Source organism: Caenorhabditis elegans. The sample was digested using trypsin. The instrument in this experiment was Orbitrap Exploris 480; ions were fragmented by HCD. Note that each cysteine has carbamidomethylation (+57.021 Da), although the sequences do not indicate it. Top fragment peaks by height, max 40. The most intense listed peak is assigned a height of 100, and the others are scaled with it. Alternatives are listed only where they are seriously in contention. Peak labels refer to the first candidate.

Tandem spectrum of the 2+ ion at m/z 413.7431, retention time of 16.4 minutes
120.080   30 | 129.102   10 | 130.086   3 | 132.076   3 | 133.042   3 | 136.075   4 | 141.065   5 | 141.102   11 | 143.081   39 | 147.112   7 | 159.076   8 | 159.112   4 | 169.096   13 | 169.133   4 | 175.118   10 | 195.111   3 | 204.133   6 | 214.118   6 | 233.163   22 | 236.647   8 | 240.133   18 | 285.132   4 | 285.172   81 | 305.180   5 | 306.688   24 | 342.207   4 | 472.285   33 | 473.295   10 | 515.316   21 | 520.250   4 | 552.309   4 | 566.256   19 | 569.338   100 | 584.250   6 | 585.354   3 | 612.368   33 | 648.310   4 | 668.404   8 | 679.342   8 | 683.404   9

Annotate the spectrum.
141.065,b2-H2O
159.076,b2
175.118,y1
195.111,int. PP
236.647,y4++
240.133,b3-H2O
285.172,y5++
472.285,y4
552.309,y5-NH3
569.338,y5
668.404,y6

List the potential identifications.
ASVPPTVR, 95%

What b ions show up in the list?
b2.

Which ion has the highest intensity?
m/z 569.338: y5, the last 5 residues (PPTVR), charge 1+.

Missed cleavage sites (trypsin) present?
Missed cleavages: none.